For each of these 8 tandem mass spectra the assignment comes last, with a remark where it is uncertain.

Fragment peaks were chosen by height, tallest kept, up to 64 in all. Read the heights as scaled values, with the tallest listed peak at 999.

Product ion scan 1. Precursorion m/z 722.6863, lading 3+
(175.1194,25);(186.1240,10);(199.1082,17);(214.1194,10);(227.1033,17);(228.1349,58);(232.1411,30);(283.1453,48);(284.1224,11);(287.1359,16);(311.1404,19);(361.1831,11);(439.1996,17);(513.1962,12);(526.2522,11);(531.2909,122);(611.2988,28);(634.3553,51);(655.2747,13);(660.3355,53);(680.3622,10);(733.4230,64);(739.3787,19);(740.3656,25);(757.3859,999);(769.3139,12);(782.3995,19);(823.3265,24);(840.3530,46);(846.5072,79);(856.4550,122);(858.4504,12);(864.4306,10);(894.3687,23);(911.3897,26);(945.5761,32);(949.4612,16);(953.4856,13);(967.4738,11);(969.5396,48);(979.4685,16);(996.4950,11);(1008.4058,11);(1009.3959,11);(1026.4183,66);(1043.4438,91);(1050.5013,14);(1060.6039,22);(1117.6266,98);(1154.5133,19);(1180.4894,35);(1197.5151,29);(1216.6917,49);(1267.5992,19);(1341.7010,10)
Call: YFQTDNAADK(carb)LVPEGIEGR
Conf.: 90%
Runners-up: n/a
Backbone bonds with an ion: 15 of 18
Explained peaks:
(175.1194,25) = y1;(186.1240,10) = n/a;(199.1082,17) = int. PE-CO;(214.1194,10) = n/a;(227.1033,17) = int. PE;(228.1349,58) = n/a;(232.1411,30) = y2;(283.1453,48) = a2;(284.1224,11) = int. PEG;(287.1359,16) = int. DK(carb);(311.1404,19) = b2;(361.1831,11) = y3;(439.1996,17) = b3;(513.1962,12) = n/a;(526.2522,11) = int. PEGIE;(531.2909,122) = y5;(611.2988,28) = n/a;(634.3553,51) = n/a;(655.2747,13) = b5;(660.3355,53) = y6;(680.3622,10) = n/a;(733.4230,64) = n/a;(739.3787,19) = y7-H2O;(740.3656,25) = y7-NH3;(757.3859,999) = y7;(769.3139,12) = b6;(782.3995,19) = n/a;(823.3265,24) = b7-NH3;(840.3530,46) = b7;(846.5072,79) = n/a;(856.4550,122) = y8;(858.4504,12) = n/a;(864.4306,10) = y16++;(894.3687,23) = b8-NH3;(911.3897,26) = b8;(945.5761,32) = n/a;(949.4612,16) = n/a;(953.4856,13) = n/a;(967.4738,11) = n/a;(969.5396,48) = y9;(979.4685,16) = n/a;(996.4950,11) = n/a;(1008.4058,11) = b9-H2O;(1009.3959,11) = b9-NH3;(1026.4183,66) = b9;(1043.4438,91) = n/a;(1050.5013,14) = n/a;(1060.6039,22) = n/a;(1117.6266,98) = n/a;(1154.5133,19) = n/a;(1180.4894,35) = b10-NH3;(1197.5151,29) = b10;(1216.6917,49) = n/a;(1267.5992,19) = n/a;(1341.7010,10) = n/a

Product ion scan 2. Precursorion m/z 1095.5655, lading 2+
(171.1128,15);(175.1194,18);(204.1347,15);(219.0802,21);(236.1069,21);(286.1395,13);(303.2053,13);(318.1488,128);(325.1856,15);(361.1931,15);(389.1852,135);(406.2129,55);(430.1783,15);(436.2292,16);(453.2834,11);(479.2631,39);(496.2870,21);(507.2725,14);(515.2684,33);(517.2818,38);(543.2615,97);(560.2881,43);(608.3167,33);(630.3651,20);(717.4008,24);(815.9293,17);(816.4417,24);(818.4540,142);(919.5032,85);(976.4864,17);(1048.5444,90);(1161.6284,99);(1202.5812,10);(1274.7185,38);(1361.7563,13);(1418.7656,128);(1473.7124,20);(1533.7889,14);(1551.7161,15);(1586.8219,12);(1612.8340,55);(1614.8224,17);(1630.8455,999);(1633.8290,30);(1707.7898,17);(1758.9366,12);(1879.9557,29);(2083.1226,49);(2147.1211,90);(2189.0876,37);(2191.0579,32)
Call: GLM(ox)AK(carb)PDGSIIETPITANFR
Conf.: 90%
Runners-up: n/a
Backbone bonds with an ion: 16 of 19
Explained peaks:
(171.1128,15) = b2;(175.1194,18) = y1;(204.1347,15) = n/a;(219.0802,21) = int. M(ox)A;(236.1069,21) = n/a;(286.1395,13) = n/a;(303.2053,13) = n/a;(318.1488,128) = b3;(325.1856,15) = b4-CH4SO;(361.1931,15) = a4;(389.1852,135) = b4;(406.2129,55) = n/a;(430.1783,15) = n/a;(436.2292,16) = y3;(453.2834,11) = n/a;(479.2631,39) = n/a;(496.2870,21) = b5-CH4SO;(507.2725,14) = y4;(515.2684,33) = n/a;(517.2818,38) = n/a;(543.2615,97) = b5-NH3;(560.2881,43) = b5;(608.3167,33) = y5;(630.3651,20) = n/a;(717.4008,24) = n/a;(815.9293,17) = y15++;(816.4417,24) = n/a;(818.4540,142) = y7;(919.5032,85) = y8;(976.4864,17) = n/a;(1048.5444,90) = y9;(1161.6284,99) = y10;(1202.5812,10) = n/a;(1274.7185,38) = y11;(1361.7563,13) = y12;(1418.7656,128) = y13;(1473.7124,20) = n/a;(1533.7889,14) = y14;(1551.7161,15) = n/a;(1586.8219,12) = n/a;(1612.8340,55) = y15-H2O;(1614.8224,17) = n/a;(1630.8455,999) = y15;(1633.8290,30) = n/a;(1707.7898,17) = n/a;(1758.9366,12) = n/a;(1879.9557,29) = n/a;(2083.1226,49) = n/a;(2147.1211,90) = n/a;(2189.0876,37) = n/a;(2191.0579,32) = n/a

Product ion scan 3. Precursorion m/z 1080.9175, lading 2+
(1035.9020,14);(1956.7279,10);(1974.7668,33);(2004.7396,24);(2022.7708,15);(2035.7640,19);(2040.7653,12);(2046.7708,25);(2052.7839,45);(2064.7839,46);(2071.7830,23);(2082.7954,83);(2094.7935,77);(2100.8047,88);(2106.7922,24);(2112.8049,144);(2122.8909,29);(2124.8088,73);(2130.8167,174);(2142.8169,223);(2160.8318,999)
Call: GEQHGSSSGSSSSYGQHGSGSR with a calcium ion in place of two protons (+37.947 Da) (unlocalised)
Conf.: 35%
Runners-up: n/a
Explained peaks:
(1035.9020,14) = n/a;(1956.7279,10) = n/a;(1974.7668,33) = n/a;(2004.7396,24) = n/a;(2022.7708,15) = n/a;(2035.7640,19) = n/a;(2040.7653,12) = n/a;(2046.7708,25) = n/a;(2052.7839,45) = n/a;(2064.7839,46) = n/a;(2071.7830,23) = n/a;(2082.7954,83) = n/a;(2094.7935,77) = n/a;(2100.8047,88) = n/a;(2106.7922,24) = n/a;(2112.8049,144) = n/a;(2122.8909,29) = n/a;(2124.8088,73) = n/a;(2130.8167,174) = n/a;(2142.8169,223) = n/a;(2160.8318,999) = parent

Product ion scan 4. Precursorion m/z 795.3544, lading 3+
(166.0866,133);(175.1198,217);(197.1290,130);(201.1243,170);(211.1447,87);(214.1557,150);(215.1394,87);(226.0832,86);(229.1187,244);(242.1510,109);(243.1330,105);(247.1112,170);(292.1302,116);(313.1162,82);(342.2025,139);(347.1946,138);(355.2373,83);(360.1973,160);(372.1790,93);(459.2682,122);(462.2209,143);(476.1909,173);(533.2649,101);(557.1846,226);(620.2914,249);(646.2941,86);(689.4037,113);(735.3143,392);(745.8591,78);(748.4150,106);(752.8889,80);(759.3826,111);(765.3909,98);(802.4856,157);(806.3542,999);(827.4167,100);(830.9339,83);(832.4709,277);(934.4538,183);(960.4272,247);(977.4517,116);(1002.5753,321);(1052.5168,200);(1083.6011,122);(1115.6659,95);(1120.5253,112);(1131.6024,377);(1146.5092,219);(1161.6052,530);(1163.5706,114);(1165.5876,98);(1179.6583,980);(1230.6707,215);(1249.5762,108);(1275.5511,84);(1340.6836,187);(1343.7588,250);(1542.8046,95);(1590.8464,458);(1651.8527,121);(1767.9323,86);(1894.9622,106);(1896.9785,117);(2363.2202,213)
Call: unassigned

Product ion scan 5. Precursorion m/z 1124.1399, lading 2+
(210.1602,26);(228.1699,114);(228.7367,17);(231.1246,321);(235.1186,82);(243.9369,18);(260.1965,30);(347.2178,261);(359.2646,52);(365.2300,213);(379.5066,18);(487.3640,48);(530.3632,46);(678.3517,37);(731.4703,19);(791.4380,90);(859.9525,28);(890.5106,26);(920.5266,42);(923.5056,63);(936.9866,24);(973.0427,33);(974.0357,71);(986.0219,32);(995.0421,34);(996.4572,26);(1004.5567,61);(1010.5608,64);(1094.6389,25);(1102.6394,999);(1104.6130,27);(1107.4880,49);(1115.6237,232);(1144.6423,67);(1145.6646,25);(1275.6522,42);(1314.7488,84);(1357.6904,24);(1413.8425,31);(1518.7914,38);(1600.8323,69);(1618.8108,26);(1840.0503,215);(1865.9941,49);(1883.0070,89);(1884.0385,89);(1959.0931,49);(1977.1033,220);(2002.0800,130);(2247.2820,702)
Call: VKHPSEIVNVGDEITVK(carb)VLK
Conf.: 85%
Runners-up: n/a
Backbone bonds with an ion: 11 of 19
Explained peaks:
(210.1602,26) = b2-H2O;(228.1699,114) = b2;(228.7367,17) = n/a;(231.1246,321) = n/a;(235.1186,82) = n/a;(243.9369,18) = n/a;(260.1965,30) = y2;(347.2178,261) = b3-H2O;(359.2646,52) = y3;(365.2300,213) = b3;(379.5066,18) = n/a;(487.3640,48) = n/a;(530.3632,46) = y4;(678.3517,37) = b6;(731.4703,19) = n/a;(791.4380,90) = b7;(859.9525,28) = n/a;(890.5106,26) = b8;(920.5266,42) = n/a;(923.5056,63) = n/a;(936.9866,24) = n/a;(973.0427,33) = n/a;(974.0357,71) = n/a;(986.0219,32) = b18-NH3++;(995.0421,34) = n/a;(996.4572,26) = n/a;(1004.5567,61) = b9;(1010.5608,64) = y18++;(1094.6389,25) = n/a;(1102.6394,999) = n/a;(1104.6130,27) = n/a;(1107.4880,49) = n/a;(1115.6237,232) = parent-NH3++;(1144.6423,67) = y10;(1145.6646,25) = n/a;(1275.6522,42) = b12;(1314.7488,84) = n/a;(1357.6904,24) = n/a;(1413.8425,31) = n/a;(1518.7914,38) = n/a;(1600.8323,69) = b15-H2O;(1618.8108,26) = n/a;(1840.0503,215) = n/a;(1865.9941,49) = y17-NH3;(1883.0070,89) = n/a;(1884.0385,89) = n/a;(1959.0931,49) = n/a;(1977.1033,220) = n/a;(2002.0800,130) = y18-H2O;(2247.2820,702) = n/a

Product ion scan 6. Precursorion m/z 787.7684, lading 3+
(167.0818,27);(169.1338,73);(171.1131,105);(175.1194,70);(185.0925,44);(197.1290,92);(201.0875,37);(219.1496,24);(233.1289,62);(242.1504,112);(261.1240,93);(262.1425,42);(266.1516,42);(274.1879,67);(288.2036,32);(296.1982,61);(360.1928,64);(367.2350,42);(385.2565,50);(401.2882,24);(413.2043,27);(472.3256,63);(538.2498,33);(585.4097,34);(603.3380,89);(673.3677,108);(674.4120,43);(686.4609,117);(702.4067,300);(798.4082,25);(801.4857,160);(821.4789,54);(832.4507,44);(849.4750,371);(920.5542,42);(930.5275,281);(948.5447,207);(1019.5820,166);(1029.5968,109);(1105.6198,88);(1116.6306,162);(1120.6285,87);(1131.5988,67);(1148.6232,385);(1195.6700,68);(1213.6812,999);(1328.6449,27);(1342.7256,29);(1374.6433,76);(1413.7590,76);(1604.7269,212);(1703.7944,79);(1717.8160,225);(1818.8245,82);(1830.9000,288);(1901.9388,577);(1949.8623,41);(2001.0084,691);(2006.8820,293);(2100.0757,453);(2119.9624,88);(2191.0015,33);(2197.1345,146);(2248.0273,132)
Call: RFQK(carb)VFVAEPSVEDTIAILR
Conf.: 85%
Runners-up: n/a
Backbone bonds with an ion: 16 of 19
Explained peaks:
(167.0818,27) = int. PS-H2O;(169.1338,73) = n/a;(171.1131,105) = int. VA;(175.1194,70) = y1;(185.0925,44) = int. PS;(197.1290,92) = n/a;(201.0875,37) = int. AE;(219.1496,24) = n/a;(233.1289,62) = n/a;(242.1504,112) = n/a;(261.1240,93) = n/a;(262.1425,42) = n/a;(266.1516,42) = n/a;(274.1879,67) = n/a;(288.2036,32) = y2;(296.1982,61) = n/a;(360.1928,64) = n/a;(367.2350,42) = n/a;(385.2565,50) = n/a;(401.2882,24) = y3;(413.2043,27) = int. EPSV;(472.3256,63) = y4;(538.2498,33) = n/a;(585.4097,34) = y5;(603.3380,89) = b4;(673.3677,108) = n/a;(674.4120,43) = a5;(686.4609,117) = y6;(702.4067,300) = b5;(798.4082,25) = n/a;(801.4857,160) = y7;(821.4789,54) = a6;(832.4507,44) = b6-NH3;(849.4750,371) = b6;(920.5542,42) = a7;(930.5275,281) = y8;(948.5447,207) = b7;(1019.5820,166) = b8;(1029.5968,109) = y9;(1105.6198,88) = n/a;(1116.6306,162) = y10;(1120.6285,87) = a9;(1131.5988,67) = b9-NH3;(1148.6232,385) = b9;(1195.6700,68) = y11-H2O;(1213.6812,999) = y11;(1328.6449,27) = n/a;(1342.7256,29) = y12;(1374.6433,76) = n/a;(1413.7590,76) = y13;(1604.7269,212) = n/a;(1703.7944,79) = n/a;(1717.8160,225) = n/a;(1818.8245,82) = n/a;(1830.9000,288) = n/a;(1901.9388,577) = n/a;(1949.8623,41) = n/a;(2001.0084,691) = n/a;(2006.8820,293) = n/a;(2100.0757,453) = n/a;(2119.9624,88) = n/a;(2191.0015,33) = n/a;(2197.1345,146) = n/a;(2248.0273,132) = n/a

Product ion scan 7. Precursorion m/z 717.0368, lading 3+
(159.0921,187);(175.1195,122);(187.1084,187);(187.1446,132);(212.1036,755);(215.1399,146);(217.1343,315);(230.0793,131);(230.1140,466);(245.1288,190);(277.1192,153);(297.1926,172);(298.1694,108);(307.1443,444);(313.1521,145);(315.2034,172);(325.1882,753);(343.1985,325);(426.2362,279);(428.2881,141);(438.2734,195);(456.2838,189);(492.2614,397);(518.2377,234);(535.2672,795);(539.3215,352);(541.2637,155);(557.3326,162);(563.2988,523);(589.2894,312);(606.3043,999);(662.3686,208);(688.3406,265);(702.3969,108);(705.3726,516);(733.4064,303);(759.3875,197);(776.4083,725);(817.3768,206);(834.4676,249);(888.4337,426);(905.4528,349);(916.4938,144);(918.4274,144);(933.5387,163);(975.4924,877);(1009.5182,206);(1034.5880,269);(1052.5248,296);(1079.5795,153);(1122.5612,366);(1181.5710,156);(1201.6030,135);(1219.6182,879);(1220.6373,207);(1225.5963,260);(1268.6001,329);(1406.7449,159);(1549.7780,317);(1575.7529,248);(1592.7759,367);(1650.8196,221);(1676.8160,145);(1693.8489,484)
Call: GATLLTPNLSEFEAVAGK(carb)C(cam)K
Conf.: 90%
Runners-up: n/a
Backbone bonds with an ion: 13 of 19
Explained peaks:
(159.0921,187) = n/a;(175.1195,122) = n/a;(187.1084,187) = n/a;(187.1446,132) = int. TL-CO;(212.1036,755) = b3-H2O;(215.1399,146) = int. TL;(217.1343,315) = n/a;(230.0793,131) = n/a;(230.1140,466) = b3;(245.1288,190) = n/a;(277.1192,153) = int. EF;(297.1926,172) = n/a;(298.1694,108) = n/a;(307.1443,444) = y2;(313.1521,145) = int. TPN;(315.2034,172) = a4;(325.1882,753) = b4-H2O;(343.1985,325) = b4;(426.2362,279) = int. LTPN;(428.2881,141) = a5;(438.2734,195) = b5-H2O;(456.2838,189) = b5;(492.2614,397) = n/a;(518.2377,234) = y4-NH3;(535.2672,795) = y4;(539.3215,352) = b6-H2O;(541.2637,155) = int. PNLSE;(557.3326,162) = b6;(563.2988,523) = n/a;(589.2894,312) = n/a;(606.3043,999) = y5;(662.3686,208) = n/a;(688.3406,265) = y6-NH3;(702.3969,108) = n/a;(705.3726,516) = y6;(733.4064,303) = n/a;(759.3875,197) = y7-NH3;(776.4083,725) = y7;(817.3768,206) = n/a;(834.4676,249) = n/a;(888.4337,426) = y8-NH3;(905.4528,349) = y8;(916.4938,144) = n/a;(918.4274,144) = n/a;(933.5387,163) = n/a;(975.4924,877) = n/a;(1009.5182,206) = n/a;(1034.5880,269) = n/a;(1052.5248,296) = y9;(1079.5795,153) = b11-H2O;(1122.5612,366) = n/a;(1181.5710,156) = y10;(1201.6030,135) = n/a;(1219.6182,879) = n/a;(1220.6373,207) = n/a;(1225.5963,260) = n/a;(1268.6001,329) = y11;(1406.7449,159) = n/a;(1549.7780,317) = n/a;(1575.7529,248) = y14-NH3;(1592.7759,367) = y14;(1650.8196,221) = n/a;(1676.8160,145) = n/a;(1693.8489,484) = n/a

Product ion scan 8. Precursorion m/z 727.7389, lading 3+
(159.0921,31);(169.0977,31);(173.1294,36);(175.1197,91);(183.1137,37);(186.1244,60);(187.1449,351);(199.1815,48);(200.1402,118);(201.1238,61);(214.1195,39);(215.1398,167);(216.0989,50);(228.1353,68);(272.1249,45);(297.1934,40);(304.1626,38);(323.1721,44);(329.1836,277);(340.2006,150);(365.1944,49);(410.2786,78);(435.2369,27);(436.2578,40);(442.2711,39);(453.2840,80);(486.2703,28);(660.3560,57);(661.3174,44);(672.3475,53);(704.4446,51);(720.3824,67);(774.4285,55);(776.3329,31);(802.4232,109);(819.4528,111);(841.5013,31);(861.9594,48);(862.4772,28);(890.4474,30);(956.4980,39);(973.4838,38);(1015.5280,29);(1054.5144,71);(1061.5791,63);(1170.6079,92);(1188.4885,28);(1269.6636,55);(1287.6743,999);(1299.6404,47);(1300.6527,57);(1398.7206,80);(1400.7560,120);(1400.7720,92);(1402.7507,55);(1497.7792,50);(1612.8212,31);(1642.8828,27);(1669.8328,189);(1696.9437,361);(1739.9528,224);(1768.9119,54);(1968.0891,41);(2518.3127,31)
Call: TLNLPAK(carb)LPEGYHTLTLTR
Conf.: 85%
Runners-up: n/a
Backbone bonds with an ion: 7 of 18
Explained peaks:
(159.0921,31) = n/a;(169.0977,31) = int. PA;(173.1294,36) = n/a;(175.1197,91) = y1;(183.1137,37) = n/a;(186.1244,60) = y3-H2O++;(187.1449,351) = a2;(199.1815,48) = n/a;(200.1402,118) = int. LN-CO;(201.1238,61) = n/a;(214.1195,39) = n/a;(215.1398,167) = b2;(216.0989,50) = n/a;(228.1353,68) = int. LN;(272.1249,45) = n/a;(297.1934,40) = n/a;(304.1626,38) = n/a;(323.1721,44) = n/a;(329.1836,277) = b3;(340.2006,150) = int. PAK(carb);(365.1944,49) = n/a;(410.2786,78) = n/a;(435.2369,27) = n/a;(436.2578,40) = n/a;(442.2711,39) = b4;(453.2840,80) = int. LPAK(carb);(486.2703,28) = n/a;(660.3560,57) = n/a;(661.3174,44) = n/a;(672.3475,53) = n/a;(704.4446,51) = n/a;(720.3824,67) = n/a;(774.4285,55) = n/a;(776.3329,31) = n/a;(802.4232,109) = n/a;(819.4528,111) = n/a;(841.5013,31) = n/a;(861.9594,48) = y15-NH3++;(862.4772,28) = n/a;(890.4474,30) = n/a;(956.4980,39) = n/a;(973.4838,38) = n/a;(1015.5280,29) = n/a;(1054.5144,71) = n/a;(1061.5791,63) = y9;(1170.6079,92) = n/a;(1188.4885,28) = n/a;(1269.6636,55) = y11-H2O;(1287.6743,999) = y11;(1299.6404,47) = n/a;(1300.6527,57) = n/a;(1398.7206,80) = n/a;(1400.7560,120) = y12;(1400.7720,92) = n/a;(1402.7507,55) = n/a;(1497.7792,50) = n/a;(1612.8212,31) = n/a;(1642.8828,27) = n/a;(1669.8328,189) = n/a;(1696.9437,361) = n/a;(1739.9528,224) = y15;(1768.9119,54) = n/a;(1968.0891,41) = n/a;(2518.3127,31) = n/a

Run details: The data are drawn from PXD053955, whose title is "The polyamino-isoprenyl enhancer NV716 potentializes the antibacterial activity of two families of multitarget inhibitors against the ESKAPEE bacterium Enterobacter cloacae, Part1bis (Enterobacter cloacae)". The material is from Enterobacter cloacae. Protein digestion was performed with trypsin. Spectrometer: Q Exactive Plus. Fragment m/z values are singly charged equivalents where a charge could be assigned, and as recorded otherwise.